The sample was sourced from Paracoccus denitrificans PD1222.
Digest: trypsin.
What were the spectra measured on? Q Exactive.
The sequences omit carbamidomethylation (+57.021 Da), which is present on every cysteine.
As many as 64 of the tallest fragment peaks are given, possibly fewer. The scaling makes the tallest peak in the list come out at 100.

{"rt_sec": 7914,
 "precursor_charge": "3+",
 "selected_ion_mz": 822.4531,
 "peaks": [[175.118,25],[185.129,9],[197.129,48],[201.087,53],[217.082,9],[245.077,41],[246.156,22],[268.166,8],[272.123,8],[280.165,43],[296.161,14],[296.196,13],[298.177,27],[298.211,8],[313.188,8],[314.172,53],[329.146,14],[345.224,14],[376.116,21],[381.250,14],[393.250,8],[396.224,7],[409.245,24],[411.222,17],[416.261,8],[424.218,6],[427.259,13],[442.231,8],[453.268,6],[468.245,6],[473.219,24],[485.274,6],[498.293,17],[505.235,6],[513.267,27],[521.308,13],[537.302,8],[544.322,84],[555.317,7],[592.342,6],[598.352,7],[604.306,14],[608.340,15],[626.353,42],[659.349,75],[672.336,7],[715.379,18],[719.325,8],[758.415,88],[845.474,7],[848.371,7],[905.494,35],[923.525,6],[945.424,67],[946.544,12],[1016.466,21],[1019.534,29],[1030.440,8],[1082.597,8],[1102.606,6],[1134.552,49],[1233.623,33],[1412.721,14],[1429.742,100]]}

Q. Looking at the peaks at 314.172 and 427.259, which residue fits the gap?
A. For a gap of 113.087, the match is leucine or isoleucine (L/I), with residue mass 113.084.

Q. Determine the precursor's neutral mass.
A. The m/z less the proton mass (1.00728), all multiplied by 3, is 2464.337 Da.

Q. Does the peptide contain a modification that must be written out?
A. No modifications to list.

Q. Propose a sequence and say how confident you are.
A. EALLAGAPVTLPVVDNFVDGAAVAR (prob. 99%)

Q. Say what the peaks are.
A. 175.118 is y1, 185.129 is internal AL, 197.129 is internal PV, 201.087 is b2, 246.156 is y2, 268.166 is internal APV, 272.123 is internal VDG, 280.165 is internal PVT-H2O, 296.161 is b3-H2O, 296.196 is internal PVV, 298.177 is internal PVT, 298.211 is internal ALL, 313.188 is internal LAGA, 314.172 is b3, 329.146 is internal VDN, 345.224 is y3, 409.245 is b4-H2O, 411.222 is internal PVVD, 416.261 is y4, 427.259 is b4, 498.293 is b5, 537.302 is b6-H2O, 544.322 is y6, 555.317 is b6, 608.340 is b7-H2O, 626.353 is b7, 659.349 is y7, 672.336 is internal PVVDNF, 715.379 is y14²⁺, 758.415 is y8, 905.494 is y9, 923.525 is b10, 1019.534 is y10, 1134.552 is y11, 1233.623 is y12, 1412.721 is y14-NH3, 1429.742 is y14

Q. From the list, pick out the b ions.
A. b2, b3, b4, b5, b6, b7 and b10.